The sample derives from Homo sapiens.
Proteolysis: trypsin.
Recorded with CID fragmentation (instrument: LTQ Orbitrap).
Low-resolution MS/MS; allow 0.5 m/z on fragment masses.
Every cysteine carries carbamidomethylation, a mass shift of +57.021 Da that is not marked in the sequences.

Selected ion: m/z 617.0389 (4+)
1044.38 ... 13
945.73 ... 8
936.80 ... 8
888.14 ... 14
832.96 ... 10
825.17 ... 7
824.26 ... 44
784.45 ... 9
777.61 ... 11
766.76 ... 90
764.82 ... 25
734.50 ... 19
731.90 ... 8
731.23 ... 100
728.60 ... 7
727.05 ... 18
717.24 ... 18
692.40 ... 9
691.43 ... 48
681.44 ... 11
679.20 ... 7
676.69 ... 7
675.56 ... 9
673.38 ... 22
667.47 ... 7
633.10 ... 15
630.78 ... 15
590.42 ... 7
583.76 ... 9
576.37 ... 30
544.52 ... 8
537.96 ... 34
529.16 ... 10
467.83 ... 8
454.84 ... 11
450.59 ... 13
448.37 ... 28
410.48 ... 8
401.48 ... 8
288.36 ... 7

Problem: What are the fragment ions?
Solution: y2 288.36, y3 448.37, y4 576.37, y5 691.43, y6^2 410.48, y7^2 467.83, b10^2 633.10, b11^2 681.44, b11^3 454.84, b13^2 766.76, b14^2 824.26, b15^2 888.14, b16^2 945.73, b16^3 630.78, b18^3 727.05, b19^3 764.82, y5-H2O or b17^3 673.38, b12^2 or y12^2 731.23, y5 isotope 692.40

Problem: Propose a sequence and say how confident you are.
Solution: FTDHLKYVM[Oxidation]LPVADQDQCIR
Conf.: 98%

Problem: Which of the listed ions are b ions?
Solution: b10, b11, b13, b14, b15, b16, b18 and b19.

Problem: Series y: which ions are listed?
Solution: y2, y3, y4, y5, y6 and y7.